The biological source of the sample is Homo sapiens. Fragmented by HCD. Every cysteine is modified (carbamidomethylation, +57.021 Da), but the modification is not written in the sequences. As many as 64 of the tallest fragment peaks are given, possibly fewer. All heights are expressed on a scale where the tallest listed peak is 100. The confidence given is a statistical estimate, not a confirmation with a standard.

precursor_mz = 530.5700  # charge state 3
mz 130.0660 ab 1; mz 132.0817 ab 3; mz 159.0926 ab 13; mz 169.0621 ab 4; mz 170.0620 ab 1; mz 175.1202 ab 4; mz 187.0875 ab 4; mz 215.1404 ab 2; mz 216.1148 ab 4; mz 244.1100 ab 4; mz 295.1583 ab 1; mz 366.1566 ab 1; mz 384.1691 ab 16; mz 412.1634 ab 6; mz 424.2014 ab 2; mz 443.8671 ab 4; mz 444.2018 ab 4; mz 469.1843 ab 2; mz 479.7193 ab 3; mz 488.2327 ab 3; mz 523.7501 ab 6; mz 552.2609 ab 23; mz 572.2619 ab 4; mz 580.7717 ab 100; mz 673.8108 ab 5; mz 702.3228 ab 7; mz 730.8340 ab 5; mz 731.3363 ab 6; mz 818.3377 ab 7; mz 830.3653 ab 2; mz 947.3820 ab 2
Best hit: EGGWGGAQEEERER
Confidence: 99%
Elemental formula: C64H96N22O26
Monoisotopic mass: 1588.6866 Da
Mass error: +1.0 ppm
Bond coverage: 10 of 13
Protein match: C-type lectin domain family 11 member A (CLEC11A, Q9Y240)
Position in protein: 30-43
Taxon: Homo sapiens
Peak assignments: 159.0926 -> imm W, 169.0621 -> b2-H2O, 175.1202 -> y1, 216.1148 -> internal GW-CO, 244.1100 -> internal GW, 295.1583 -> y4(2+), 412.1634 -> b4-H2O, 424.2014 -> y6(2+), 469.1843 -> b5-H2O, 479.7193 -> y7-NH3(2+), 488.2327 -> y7(2+), 523.7501 -> y8(2+), 552.2609 -> y9(2+), 572.2619 -> y10-NH3(2+), 580.7717 -> y10(2+), 673.8108 -> y11(2+), 702.3228 -> y12(2+), 730.8340 -> y13(2+), 731.3363 -> y13(2+)+i, 830.3653 -> y6-NH3